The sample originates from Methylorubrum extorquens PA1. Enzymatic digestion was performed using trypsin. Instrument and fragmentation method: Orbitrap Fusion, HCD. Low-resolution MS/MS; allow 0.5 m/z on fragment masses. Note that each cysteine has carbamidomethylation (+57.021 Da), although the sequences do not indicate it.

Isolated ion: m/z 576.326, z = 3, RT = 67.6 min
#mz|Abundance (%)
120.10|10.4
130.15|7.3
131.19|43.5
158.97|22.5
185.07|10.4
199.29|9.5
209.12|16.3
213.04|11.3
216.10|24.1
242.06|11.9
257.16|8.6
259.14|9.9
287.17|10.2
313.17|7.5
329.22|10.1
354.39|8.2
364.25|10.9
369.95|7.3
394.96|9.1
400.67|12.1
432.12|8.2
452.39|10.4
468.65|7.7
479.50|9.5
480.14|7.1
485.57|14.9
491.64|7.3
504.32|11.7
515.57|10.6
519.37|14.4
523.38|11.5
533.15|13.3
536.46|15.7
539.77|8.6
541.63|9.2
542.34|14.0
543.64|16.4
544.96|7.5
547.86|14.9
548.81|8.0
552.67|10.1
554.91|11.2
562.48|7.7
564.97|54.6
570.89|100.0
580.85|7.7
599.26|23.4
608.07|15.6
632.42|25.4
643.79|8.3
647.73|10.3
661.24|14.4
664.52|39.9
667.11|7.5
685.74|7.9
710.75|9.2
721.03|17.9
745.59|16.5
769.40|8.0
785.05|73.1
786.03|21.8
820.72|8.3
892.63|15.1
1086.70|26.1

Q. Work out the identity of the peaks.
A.
519.37,y5
632.42,y6 +L
745.59,y7 +I
892.63,y8 +F
515.57,y9++ +H
1086.70,y10 +G
608.07,y11++ +Q
664.52,y12++ +L
785.05,y15++ +GAL
820.72,y16++ +A
216.10,b3 +SAG
287.17,b4 +A
491.64,b10++
131.19,a2
120.10,imm(F)

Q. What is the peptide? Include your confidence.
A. SAGALLQGHFILSSGLR - 99%

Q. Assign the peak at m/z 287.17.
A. Assignment for m/z 287.17: b4, i.e. the first 4 residues (SAGA), charge 1+.

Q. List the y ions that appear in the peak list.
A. y5, y6, y7, y8, y9, y10, y11, y12, y15 and y16.